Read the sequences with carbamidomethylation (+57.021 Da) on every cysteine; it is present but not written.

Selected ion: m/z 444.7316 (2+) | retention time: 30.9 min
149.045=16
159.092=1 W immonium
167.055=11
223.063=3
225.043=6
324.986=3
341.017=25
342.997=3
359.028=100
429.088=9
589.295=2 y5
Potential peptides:
* WLGDELR, probability 0.60
Observed mass: 887.449 Da

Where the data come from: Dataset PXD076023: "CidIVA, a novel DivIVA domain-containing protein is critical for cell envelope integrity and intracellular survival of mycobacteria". Protein cleavage by trypsin. Precursors were fragmented using HCD; instrument: orbitrap.